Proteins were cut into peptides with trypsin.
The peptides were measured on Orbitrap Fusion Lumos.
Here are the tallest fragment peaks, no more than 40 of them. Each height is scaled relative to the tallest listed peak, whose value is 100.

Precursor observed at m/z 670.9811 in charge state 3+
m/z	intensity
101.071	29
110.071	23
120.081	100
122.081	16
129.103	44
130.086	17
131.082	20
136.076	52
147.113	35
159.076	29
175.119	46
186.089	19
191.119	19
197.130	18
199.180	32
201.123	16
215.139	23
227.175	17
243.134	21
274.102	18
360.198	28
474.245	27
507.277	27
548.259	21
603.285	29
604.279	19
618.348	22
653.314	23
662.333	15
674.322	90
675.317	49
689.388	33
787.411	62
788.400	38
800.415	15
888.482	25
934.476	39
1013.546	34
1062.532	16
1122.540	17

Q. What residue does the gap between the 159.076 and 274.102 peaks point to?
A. The gap equals 115.026 and corresponds to aspartate (D), which has a residue mass of 115.027.

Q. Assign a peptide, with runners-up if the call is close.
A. SADANFSAGQQFLAENGQR
Est. probability: 99%

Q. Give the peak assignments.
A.
m/z 120.081: imm. F
m/z 674.322: y6
m/z 787.411: y7
m/z 175.119: y1
m/z 934.476: y8
m/z 603.285: y5
m/z 101.071: imm. Q
m/z 159.076: b2
m/z 360.198: y3
m/z 474.245: y4
m/z 131.082: a2
m/z 186.089: AN internal
m/z 274.102: b3
m/z 1062.532: y9

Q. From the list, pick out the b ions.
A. b2 and b3.

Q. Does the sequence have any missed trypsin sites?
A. No, none.